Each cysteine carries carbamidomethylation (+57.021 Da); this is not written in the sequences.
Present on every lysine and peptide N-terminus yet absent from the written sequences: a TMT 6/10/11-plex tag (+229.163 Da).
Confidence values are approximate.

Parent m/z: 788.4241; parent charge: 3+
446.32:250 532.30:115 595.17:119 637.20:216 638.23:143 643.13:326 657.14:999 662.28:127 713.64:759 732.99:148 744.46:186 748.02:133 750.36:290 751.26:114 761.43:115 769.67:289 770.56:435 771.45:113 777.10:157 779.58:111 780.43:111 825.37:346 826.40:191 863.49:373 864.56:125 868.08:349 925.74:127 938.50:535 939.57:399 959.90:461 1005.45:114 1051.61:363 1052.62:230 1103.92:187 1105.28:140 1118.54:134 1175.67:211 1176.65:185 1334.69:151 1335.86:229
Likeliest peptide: DVTAQFNLGHLIYTDSLAR
Confidence in the match: 99%
Chemical formula: C103[13C]4H168N27[15N]O32 | Calculated monoisotopic mass: 2362.2484 Da | Mass error: +0.9 ppm | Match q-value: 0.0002 | Source protein: Uncharacterized protein (PAPYR_4589, A0ABQ8UQA8) | Residues the ladder does not order: D1-Q5, F6-N7, T14-D15, S16-R19
Peak annotations: y(4) = 446.32 | y(6) = 662.28 | y(7) = 825.37 | y(8) = 938.50 | y(9) = 1051.61 | y(10)(2+) = 595.17 | b(5) = 744.46 | b(7) = 1005.45 | b(8) = 1118.54 | b(9) = 1175.67 | b(10)(2+) = 657.14 | b(11)(2+) = 713.64 | b(15)(2+) = 959.90 | a(6) = 863.49 | y(7) iso1 = 826.40 | y(8) iso1 = 939.57 | y(9) iso1 = 1052.62 | b(9) iso1 = 1176.65

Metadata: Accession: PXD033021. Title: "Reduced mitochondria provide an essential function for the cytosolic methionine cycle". The sample was sourced from Paratrimastix pyriformis. Recorded for this sample: material: cells; tmt channels: differential centrifugation subcellular fractions (LOPIT). The protease used was trypsin. Precursors were fragmented using CID; instrument: Orbitrap Fusion. Fragment tolerance: 0.5 m/z.